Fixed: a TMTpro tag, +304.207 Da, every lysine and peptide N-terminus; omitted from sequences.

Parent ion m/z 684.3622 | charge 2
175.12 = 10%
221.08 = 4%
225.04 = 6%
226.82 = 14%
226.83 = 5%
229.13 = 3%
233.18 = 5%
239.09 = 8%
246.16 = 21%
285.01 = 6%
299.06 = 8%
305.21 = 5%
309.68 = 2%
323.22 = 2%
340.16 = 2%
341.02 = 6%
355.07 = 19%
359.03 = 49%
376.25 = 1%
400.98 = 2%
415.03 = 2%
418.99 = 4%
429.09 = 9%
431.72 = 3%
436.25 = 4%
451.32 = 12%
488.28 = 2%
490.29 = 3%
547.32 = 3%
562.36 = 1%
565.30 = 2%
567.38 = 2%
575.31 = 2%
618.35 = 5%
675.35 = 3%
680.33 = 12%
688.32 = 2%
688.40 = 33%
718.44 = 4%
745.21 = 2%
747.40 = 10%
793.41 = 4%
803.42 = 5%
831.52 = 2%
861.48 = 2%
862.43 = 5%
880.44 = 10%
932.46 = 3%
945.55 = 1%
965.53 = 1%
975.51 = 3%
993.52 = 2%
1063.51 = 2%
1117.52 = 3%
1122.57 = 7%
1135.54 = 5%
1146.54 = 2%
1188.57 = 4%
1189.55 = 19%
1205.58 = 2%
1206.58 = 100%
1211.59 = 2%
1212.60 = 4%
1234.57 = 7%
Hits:
1) MQ[Deamidated]DLSLEAR | 99%
Error: +0.8 ppm | Intensity explained: 28% | Cleavages seen: 8 of 8 | Neutral mass: 1366.710 Da | Residues the ladder does not order: none
Matched peaks: y1 175.12, y2-NH3 229.13, y2 246.16, intact tag 305.21, b1 436.25, y4 488.28, b2 565.30, y5 575.31, p-H2O^2 675.35, b3 680.33, y6 688.40, b4 793.41, y7 803.42, b5-H2O 862.43, b5 880.44, y8 932.46, a6 965.53, b6-H2O 975.51, b6 993.52, b7 1122.57

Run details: The peptides result from digestion with trypsin. Instrument | Orbitrap Fusion Lumos.